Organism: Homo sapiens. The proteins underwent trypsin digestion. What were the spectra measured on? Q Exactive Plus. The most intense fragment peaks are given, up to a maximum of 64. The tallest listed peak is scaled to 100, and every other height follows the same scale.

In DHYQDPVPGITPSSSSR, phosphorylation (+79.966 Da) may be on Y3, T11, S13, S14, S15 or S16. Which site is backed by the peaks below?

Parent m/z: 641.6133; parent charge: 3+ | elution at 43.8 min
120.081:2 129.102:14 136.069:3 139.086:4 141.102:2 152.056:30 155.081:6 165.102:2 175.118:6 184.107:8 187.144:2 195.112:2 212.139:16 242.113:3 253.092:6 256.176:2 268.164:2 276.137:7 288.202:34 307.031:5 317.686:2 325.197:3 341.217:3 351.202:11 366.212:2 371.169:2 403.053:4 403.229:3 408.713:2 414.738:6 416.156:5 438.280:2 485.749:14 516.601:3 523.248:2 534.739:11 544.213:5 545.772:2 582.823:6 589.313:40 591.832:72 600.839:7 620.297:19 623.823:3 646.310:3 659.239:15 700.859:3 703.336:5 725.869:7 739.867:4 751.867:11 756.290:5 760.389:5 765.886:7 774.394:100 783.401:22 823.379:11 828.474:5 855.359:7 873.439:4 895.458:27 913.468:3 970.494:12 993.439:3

There is a fit between y(5) at 523.248 and y(6) at 620.297 and T11, and none between y(5) at 523.248 and y(6) at 620.297 and S13. Agreement with y(5) at 523.248 and y(6) at 620.297 is found for T11 but not for S14. With the modification on T11 there is a fit to y(5) at 523.248 and y(6) at 620.297; with it on S15 there is not. DHYQDPVPGIT(+79.97)PSSSSR, modified at T11.

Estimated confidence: 99%
Ions assigned:
y(1) 175.118
b(2) 253.092
y(8)-H3PO4^2 408.713
b(3) 416.156
y(10)-H3PO4^2 485.749
y(5) 523.248
y(10)^2 534.739
b(4) 544.213
y(6) 620.297
b(5) 659.239
y(7)-H3PO4 703.336
b(6) 756.290
b(7) 855.359
y(9)-H3PO4 873.439
y(10)-H3PO4 970.494